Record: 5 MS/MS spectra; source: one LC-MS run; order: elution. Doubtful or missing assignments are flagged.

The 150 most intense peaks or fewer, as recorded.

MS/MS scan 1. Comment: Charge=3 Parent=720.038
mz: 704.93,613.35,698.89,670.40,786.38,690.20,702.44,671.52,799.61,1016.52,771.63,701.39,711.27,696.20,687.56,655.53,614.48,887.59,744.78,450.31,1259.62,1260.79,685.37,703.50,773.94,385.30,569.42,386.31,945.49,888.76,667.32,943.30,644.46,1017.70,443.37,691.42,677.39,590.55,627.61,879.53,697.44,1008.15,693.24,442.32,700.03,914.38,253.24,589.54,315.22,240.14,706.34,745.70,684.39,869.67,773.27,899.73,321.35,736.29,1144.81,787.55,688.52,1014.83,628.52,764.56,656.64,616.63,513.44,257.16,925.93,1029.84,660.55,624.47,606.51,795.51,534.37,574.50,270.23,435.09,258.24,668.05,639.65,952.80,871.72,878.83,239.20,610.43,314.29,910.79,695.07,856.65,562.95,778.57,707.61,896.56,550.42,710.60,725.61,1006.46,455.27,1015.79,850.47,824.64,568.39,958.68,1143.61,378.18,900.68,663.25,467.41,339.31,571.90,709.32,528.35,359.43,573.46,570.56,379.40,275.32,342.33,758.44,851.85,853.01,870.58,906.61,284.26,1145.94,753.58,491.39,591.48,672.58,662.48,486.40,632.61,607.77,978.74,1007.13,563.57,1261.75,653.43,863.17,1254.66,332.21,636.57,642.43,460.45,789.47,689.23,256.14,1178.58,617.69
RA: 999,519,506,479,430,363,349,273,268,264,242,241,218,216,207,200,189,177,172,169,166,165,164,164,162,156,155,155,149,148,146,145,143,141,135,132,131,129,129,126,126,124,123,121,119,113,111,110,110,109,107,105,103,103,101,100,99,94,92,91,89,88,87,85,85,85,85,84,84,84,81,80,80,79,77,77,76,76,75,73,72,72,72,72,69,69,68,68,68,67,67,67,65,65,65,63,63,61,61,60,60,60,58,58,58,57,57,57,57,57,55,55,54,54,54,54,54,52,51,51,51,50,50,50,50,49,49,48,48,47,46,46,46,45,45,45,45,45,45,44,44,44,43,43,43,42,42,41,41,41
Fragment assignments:
y2 +QK(+57.02)	332.21
y4 +LQ	573.46
y5 +P	670.40
y7²⁺ +KT	450.31
y9²⁺ +QD	571.90
b2 +IR	270.23
b3 +D	385.30
b4 +Q	513.44
b4²⁺	257.16
b5 +M	644.46
b7 +AA	786.38
b9 +TE	1016.52
b11 +QD	1259.62
y2-NH3	315.22
y3-H2O	442.32
y5-NH3	653.43
b2-NH3	253.24
y15²⁺ or b8	887.59
y5+i	671.52
b7+i	787.55
b9+i	1017.70
b11+i	1260.79
Proposed sequence: IRDQMAATEQDKTPLQQK(+57.02) (very low, 20%); alternatively IRDQMAATEQDK(+57.02)TPLQQK (very low, 20%)
The fragments leave the site open.

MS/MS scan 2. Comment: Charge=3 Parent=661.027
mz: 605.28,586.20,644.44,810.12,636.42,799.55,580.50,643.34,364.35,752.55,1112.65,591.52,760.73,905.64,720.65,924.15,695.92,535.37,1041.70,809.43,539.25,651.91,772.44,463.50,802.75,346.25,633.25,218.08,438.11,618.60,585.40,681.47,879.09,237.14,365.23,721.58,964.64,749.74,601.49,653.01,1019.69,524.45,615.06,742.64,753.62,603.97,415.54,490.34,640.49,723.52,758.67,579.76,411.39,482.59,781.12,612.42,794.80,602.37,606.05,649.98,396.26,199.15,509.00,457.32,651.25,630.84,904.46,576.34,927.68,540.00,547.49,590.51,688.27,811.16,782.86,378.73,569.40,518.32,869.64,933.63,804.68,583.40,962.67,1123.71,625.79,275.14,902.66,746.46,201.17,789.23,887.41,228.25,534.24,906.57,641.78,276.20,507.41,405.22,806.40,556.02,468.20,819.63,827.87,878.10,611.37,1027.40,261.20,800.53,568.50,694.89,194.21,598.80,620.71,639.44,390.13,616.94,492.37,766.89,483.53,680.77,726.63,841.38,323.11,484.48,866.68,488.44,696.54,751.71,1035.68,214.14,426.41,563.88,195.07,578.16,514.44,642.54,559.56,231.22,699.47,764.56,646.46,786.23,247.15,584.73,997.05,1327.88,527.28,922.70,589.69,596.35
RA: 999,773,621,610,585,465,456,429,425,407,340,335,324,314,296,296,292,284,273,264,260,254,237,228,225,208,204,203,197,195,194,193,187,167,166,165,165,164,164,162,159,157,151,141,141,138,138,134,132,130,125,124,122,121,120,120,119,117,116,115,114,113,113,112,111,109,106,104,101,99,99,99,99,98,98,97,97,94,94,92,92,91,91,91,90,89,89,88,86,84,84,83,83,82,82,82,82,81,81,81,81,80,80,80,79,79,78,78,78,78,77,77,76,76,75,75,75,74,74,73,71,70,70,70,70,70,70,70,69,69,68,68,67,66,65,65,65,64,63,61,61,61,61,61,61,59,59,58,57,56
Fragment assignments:
y4	490.34
y6 +ET	720.65
y8 +GQ	905.64
y9 +N	1019.69
y14²⁺	878.10
b3 +LIH	364.35
b4 +V	463.50
b7 +QK(+57.02)W	962.67
b8²⁺ +N	539.25
b12²⁺	746.46
y5 or b5	591.52
y11²⁺ or b11²⁺	695.92
y6+i	721.58
y8+i	906.57
Proposed sequence: LIHVQK(+57.02)WNGQETTLTR (medium, 65%); alternatively LIHVQKWNGQE(+57.02)TTLTR (very low, 5%)
The fragments leave the site open.

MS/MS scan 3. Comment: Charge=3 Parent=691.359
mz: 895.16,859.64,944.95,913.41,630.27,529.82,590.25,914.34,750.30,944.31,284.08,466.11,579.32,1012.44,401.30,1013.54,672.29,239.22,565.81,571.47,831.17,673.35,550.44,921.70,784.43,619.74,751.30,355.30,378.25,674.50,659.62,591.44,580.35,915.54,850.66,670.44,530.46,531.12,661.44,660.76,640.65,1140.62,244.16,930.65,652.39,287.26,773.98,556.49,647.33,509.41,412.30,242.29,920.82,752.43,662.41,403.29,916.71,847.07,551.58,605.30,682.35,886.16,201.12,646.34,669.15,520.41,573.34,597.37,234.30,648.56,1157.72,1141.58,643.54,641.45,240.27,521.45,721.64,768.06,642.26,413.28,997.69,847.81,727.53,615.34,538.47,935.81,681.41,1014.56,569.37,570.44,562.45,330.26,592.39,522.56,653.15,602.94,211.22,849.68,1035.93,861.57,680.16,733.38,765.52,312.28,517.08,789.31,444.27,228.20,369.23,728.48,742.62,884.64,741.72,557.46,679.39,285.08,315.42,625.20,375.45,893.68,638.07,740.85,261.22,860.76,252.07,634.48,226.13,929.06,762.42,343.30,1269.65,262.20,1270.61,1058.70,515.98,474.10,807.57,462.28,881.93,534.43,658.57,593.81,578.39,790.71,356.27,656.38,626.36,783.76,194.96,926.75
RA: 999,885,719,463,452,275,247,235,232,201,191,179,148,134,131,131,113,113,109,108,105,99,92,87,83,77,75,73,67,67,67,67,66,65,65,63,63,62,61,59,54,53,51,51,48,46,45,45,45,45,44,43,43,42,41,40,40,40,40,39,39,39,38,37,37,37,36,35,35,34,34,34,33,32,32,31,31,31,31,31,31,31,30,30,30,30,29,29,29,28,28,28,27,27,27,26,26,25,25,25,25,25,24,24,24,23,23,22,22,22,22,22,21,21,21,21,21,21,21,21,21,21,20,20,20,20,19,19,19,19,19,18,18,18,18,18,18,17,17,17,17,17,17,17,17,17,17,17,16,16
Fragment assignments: nothing assigned
Proposed sequence: unknown

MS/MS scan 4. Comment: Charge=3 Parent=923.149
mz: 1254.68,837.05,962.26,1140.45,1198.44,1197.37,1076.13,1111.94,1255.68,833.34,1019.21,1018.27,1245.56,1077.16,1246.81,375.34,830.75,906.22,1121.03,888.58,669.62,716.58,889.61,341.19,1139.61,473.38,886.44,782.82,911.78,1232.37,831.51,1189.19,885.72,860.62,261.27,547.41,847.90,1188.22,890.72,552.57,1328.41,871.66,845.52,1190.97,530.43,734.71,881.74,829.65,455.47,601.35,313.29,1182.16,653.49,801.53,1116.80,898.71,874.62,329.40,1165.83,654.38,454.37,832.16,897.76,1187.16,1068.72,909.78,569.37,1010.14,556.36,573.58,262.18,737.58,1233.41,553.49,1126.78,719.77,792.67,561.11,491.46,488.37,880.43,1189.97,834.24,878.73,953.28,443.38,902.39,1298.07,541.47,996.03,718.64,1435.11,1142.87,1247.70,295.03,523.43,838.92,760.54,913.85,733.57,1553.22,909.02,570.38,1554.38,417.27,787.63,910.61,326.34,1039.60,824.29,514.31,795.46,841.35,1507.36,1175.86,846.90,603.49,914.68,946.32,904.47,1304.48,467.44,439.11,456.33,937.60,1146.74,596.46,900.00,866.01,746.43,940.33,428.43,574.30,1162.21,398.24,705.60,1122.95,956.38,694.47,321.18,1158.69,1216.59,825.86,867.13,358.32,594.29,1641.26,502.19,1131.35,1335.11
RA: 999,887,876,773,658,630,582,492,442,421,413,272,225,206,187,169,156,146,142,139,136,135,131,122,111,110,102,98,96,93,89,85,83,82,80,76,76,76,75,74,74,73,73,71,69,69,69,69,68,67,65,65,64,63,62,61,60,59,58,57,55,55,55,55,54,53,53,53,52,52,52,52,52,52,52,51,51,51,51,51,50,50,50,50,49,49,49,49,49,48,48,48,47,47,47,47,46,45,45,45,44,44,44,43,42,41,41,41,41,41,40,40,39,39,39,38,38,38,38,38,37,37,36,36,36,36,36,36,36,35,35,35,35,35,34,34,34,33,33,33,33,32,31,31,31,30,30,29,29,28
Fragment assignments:
y4	454.37
y6 +SQ	669.62
y7 +L	782.82
y10 +PLK	1121.03
y15²⁺	833.34
y18²⁺ +SGI	962.26
y20²⁺ +DL	1076.13
y21²⁺ +A	1111.94
y22²⁺ +G	1140.45
y23²⁺ +N	1197.37
y25³⁺ +FN	885.72
b2 +IF	261.27
b3 +N	375.34
b8	845.52
y24-H2O²⁺	1245.56
y24-H2O³⁺	830.75
Proposed sequence: IFNNGADLSGITEEN(+0.98)APLKLSQAVHK (low, 55%); alternatively IFNN(+0.98)GADLSGITEENAPLKLSQAVHK (very low, 25%)
The fragments leave the site open.

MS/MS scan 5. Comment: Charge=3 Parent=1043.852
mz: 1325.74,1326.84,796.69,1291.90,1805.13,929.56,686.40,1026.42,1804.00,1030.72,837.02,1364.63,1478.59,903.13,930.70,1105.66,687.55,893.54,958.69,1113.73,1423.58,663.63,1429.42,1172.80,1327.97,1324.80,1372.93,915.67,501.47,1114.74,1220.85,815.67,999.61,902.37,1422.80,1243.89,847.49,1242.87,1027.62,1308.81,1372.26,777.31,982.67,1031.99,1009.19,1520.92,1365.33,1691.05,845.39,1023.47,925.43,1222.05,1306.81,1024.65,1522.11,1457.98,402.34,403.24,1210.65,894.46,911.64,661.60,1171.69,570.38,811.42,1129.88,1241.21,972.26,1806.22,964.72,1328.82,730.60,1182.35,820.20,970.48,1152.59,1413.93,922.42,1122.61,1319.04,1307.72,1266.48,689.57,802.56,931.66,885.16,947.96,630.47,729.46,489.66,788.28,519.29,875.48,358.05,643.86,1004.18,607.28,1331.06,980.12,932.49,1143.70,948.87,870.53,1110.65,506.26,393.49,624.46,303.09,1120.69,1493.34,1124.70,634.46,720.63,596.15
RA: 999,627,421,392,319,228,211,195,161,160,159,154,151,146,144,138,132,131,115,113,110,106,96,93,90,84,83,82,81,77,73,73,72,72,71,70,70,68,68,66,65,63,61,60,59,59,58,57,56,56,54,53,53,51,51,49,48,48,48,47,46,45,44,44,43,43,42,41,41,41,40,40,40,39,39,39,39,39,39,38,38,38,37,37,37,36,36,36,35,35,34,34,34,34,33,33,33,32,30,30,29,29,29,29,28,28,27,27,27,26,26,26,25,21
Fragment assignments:
y3 +QVR	402.34
y4 +V	501.47
y6 +GQ	686.40
y8 +NE	929.56
y10 +AL	1113.73
y12 +PD	1325.74
y12²⁺	663.63
y15²⁺ +FSL	837.02
y23²⁺	1324.80
y25²⁺ +PV	1422.80
b16	1805.13
b16²⁺	903.13
b18²⁺ +PD	1009.19
b25²⁺	1364.63
b27²⁺ +QV	1478.59
y11-H2O	1210.65
y8+i	930.70
y10+i	1114.74
y12+i	1326.84
b16+i	1806.22
Proposed sequence: NGNPVAEN(+0.98)FRVEEFSLPDALNEGQVQVR (low, 55%); alternatively N(+0.98)GNPVAENFRVEEFSLPDALNEGQVQVR (very low, 10%); alternatively NGNPVAENFRVEEFSLPDALNEGQVQVR isolated at M+1 (very low, 10%)

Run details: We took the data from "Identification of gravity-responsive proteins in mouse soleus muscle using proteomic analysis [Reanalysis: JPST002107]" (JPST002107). organism=Mus musculus. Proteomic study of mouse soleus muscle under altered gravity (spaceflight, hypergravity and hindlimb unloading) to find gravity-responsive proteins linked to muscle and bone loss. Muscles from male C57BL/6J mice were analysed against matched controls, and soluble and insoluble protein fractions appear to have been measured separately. The protease here was trypsin. Which instrument? LTQ Orbitrap Elite. Fragment tolerance: 0.5 m/z.